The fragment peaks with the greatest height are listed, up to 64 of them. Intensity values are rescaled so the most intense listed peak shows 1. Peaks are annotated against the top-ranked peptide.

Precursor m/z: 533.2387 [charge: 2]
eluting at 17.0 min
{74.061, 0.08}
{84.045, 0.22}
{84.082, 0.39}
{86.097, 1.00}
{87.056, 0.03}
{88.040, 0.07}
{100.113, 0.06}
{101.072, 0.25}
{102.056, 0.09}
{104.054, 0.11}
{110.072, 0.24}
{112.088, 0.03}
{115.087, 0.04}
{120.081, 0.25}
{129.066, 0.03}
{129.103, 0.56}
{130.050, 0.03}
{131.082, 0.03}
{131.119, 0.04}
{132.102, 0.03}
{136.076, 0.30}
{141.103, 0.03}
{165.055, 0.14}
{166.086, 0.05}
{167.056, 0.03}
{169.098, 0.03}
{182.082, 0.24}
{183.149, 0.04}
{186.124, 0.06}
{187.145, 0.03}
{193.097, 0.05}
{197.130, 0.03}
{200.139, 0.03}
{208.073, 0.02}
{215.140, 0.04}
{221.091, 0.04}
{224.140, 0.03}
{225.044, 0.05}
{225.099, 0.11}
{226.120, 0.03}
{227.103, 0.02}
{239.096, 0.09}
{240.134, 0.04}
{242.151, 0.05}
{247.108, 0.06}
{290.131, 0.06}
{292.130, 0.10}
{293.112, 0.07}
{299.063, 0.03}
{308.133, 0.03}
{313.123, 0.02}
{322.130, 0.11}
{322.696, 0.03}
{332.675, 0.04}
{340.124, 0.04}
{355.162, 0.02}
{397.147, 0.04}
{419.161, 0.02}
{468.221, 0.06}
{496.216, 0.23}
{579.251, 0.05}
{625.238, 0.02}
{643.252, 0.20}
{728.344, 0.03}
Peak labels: 182.082 [y_1], 225.099 [b_2], 340.124 [b_3], 397.147 [b_4], 496.216 [b_5], 643.252 [b_6], 322.130 [b_6(2+)], 292.130 [y_2-H2O], 293.112 [y_2-NH3], 579.251 [b_6-CH4SO], 625.238 [b_6-H2O], 313.123 [b_6-H2O(2+)], 468.221 [a_5], 242.151 [internal-LQ], 419.161 [internal-DGVM(+15.99)], 84.045 [imm. Q-NH3], 86.097 [imm. L/I], 88.040 [imm. D], 101.072 [imm. Q], 104.054 [imm. M], 110.072 [imm. H], 136.076 [imm. Y]
Call: SHDGVM(+15.99)LQY, near certain
Formula: C45H68N12O16S
Precursor error: +3.0 ppm
Backbone bonds with an ion: 6 of 8
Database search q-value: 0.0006
Source protein: Alginate export domain-containing protein (NITMOv2_4425, A0A0K2GIM6)
Protein positions: 241-249
Species: Nitrospira moscoviensis
Order not shown by the fragments: S1-H2, L7-Q8

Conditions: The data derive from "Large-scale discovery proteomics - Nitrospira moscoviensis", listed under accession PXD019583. The biological source of the sample is Nitrospira moscoviensis. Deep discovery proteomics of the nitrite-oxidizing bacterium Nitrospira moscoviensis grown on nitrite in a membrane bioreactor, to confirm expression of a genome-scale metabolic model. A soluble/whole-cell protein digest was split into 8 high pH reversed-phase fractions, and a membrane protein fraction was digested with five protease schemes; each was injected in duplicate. Digestion was done with chymotrypsin. Instrument: Q Exactive.